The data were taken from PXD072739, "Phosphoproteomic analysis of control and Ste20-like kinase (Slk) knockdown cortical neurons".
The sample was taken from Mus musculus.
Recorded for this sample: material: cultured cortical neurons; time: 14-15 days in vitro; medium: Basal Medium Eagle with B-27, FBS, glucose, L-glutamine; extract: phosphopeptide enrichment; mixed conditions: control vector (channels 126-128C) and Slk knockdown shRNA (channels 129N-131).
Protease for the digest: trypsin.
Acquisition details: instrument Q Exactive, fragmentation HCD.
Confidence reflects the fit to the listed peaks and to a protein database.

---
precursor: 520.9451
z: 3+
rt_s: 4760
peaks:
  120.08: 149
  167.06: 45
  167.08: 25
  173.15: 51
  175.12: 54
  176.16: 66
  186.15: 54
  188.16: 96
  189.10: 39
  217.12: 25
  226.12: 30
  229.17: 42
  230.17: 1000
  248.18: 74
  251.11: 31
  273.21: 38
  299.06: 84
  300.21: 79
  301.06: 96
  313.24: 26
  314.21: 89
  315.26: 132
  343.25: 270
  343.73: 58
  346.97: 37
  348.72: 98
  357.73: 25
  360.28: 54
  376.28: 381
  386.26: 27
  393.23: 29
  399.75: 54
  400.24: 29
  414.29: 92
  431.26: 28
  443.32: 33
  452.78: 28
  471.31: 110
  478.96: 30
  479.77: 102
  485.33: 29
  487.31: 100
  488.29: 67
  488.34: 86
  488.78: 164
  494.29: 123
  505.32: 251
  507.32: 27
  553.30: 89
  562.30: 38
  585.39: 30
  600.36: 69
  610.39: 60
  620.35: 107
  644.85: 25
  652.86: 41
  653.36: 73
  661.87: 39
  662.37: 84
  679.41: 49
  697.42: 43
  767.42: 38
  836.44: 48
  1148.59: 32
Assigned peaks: y1 376.28, y2 505.32, y3 620.35, y4 767.42, b1 343.25, b2 471.31, b3++ 314.21, y2-H2O 487.31, y5-H3PO4 836.44, b3-NH3 610.39, b4-H3PO4++ 348.72, b6-H3PO4++ 479.77, a1 315.26, a2 443.32, parent-H3PO4+++ 488.29, imm(F) 120.08, intact tag 230.17
Hits:
  [+229.1629]-LQRS[+79.9663]FDEK[+229.1629] (confidence 0.99)
Modified residues: a TMT 6/10/11-plex tag on the N-terminus, phosphorylation on S4 and a TMT 6/10/11-plex tag on K8
Precursor mass error: +1.3 ppm
Bond coverage: 7 of 7
Organism: Mus musculus
Precursor neutral mass: 1559.813 Da
Order not shown by the fragments: none